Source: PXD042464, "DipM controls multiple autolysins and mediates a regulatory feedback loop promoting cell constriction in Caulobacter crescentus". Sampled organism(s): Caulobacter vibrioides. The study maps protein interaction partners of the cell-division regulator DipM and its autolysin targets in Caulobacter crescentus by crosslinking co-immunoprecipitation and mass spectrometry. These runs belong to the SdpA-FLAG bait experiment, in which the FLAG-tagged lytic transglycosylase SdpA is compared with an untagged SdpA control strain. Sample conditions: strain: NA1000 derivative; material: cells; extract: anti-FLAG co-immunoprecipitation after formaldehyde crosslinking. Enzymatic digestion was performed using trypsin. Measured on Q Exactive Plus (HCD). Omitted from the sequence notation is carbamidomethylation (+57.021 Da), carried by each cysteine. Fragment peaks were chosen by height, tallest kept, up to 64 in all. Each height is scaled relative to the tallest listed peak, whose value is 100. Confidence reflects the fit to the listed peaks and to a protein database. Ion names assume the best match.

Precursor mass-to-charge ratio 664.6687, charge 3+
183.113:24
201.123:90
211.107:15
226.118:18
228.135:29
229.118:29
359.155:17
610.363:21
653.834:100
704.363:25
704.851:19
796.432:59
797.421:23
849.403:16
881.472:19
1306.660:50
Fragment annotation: y5 (610.36), y8 (881.47), y12 (1306.66), y12++ (653.83), y13++ (704.36), b2 (229.12), b2-H2O (211.11), a2 (201.12), int PQ (226.12), int VQ (228.14), int QET (359.16)
Hits:
  EVVQETPQAEDGVTYAKK - probable
Mods: none
Elemental formula: C86H138N22O32
Mass error: -0.2 ppm
Matched intensity: 75%
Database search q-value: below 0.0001
Protein's organism: Caulobacter vibrioides
Precursor neutral mass: 1990.984 Da